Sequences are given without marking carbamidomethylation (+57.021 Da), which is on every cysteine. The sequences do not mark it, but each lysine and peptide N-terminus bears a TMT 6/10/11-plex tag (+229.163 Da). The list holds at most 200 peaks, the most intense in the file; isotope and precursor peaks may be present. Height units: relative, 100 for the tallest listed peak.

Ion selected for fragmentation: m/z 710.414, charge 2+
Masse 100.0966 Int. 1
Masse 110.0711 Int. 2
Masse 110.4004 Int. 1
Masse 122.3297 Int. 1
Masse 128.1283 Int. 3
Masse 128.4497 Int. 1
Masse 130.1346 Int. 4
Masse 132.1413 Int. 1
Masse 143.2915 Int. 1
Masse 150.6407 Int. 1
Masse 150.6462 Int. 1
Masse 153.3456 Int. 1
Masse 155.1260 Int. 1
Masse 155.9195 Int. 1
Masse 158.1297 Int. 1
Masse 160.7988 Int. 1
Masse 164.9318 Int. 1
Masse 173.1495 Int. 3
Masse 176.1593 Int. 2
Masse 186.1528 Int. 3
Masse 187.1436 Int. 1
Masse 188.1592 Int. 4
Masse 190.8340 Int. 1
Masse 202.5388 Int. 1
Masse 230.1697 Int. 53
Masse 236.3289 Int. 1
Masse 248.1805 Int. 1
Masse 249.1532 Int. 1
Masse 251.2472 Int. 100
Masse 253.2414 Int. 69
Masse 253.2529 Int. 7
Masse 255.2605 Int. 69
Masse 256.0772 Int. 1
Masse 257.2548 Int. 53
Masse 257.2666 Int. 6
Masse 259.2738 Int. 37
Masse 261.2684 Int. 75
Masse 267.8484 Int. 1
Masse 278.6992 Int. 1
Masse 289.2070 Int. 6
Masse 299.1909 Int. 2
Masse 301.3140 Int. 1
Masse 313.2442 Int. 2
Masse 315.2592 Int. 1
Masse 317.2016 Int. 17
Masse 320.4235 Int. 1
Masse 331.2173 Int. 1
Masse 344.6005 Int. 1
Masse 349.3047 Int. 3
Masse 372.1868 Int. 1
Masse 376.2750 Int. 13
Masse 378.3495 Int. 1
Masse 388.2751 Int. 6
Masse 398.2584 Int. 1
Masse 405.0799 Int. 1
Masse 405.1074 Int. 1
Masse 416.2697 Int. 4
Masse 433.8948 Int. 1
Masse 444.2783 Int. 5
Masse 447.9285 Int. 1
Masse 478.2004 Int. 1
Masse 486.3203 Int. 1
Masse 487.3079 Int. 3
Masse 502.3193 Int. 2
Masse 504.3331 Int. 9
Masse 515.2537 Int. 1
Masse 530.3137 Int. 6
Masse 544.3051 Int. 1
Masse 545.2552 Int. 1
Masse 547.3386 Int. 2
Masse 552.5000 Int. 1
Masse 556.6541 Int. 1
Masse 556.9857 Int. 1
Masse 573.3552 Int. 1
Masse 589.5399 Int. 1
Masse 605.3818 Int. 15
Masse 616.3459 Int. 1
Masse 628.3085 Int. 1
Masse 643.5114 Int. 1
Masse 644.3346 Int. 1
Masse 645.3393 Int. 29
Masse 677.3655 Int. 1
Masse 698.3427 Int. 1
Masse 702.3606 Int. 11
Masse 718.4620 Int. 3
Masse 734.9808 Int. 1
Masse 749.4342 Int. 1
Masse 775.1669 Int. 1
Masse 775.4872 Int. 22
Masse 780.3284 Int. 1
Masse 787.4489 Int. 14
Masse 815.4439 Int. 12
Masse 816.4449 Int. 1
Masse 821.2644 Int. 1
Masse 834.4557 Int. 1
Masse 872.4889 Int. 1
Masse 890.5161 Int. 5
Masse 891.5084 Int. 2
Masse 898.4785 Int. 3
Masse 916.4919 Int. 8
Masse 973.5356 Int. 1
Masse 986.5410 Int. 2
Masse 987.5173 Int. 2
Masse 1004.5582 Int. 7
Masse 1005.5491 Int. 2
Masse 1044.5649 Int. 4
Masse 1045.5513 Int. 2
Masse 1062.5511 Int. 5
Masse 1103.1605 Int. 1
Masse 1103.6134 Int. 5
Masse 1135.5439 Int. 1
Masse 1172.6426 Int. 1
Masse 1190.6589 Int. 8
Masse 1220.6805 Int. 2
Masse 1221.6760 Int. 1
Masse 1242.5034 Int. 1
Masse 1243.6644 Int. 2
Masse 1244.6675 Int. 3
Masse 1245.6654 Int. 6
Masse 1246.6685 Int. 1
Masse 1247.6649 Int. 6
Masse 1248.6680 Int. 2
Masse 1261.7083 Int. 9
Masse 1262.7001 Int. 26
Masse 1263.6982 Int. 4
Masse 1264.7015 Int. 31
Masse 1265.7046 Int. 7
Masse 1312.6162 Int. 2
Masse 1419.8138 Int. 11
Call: SVNDGLTQK (secure)
Mods: only the fixed ones; Matched intensity: 31%; Backbone bonds with an ion: 8 of 8; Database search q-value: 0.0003; From protein: Uncharacterized protein (MGAL_10B001404, A0A8B6CWY0); Residues: 155-163; Measured neutral mass: 1418.813 Da; Stretches of unproven order: none
Peak annotations: 128.1283 (reporter ion) | 130.1346 (reporter ion) | 230.1697 (intact tag) | 289.2070 (a1) | 317.2016 (b1) | 376.2750 (y1) | 388.2751 (a2) | 398.2584 (b2-H2O) | 416.2697 (b2) | 486.3203 (y2-H2O) | 487.3079 (y2-NH3) | 502.3193 (a3) | 504.3331 (y2) | 530.3137 (b3) | 605.3818 (y3) | 628.3085 (b4-NH3) | 645.3393 (b4) | 702.3606 (b5) | 718.4620 (y4) | 775.4872 (y5) | 787.4489 (a6) | 815.4439 (b6) | 816.4449 (b6 13C) | 890.5161 (y6) | 898.4785 (b7-H2O) | 916.4919 (b7) | 986.5410 (y7-H2O) | 1004.5582 (y7) | 1103.6134 (y8) | 1419.8138 (parent)

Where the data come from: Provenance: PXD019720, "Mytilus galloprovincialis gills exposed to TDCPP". The sample was obtained from Mytilus galloprovincialis. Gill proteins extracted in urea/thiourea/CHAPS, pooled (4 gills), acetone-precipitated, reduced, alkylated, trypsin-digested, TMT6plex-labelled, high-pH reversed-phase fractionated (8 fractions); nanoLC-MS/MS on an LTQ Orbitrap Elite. Proteolysis: trypsin. For these measurements the instrument was LTQ Orbitrap Elite.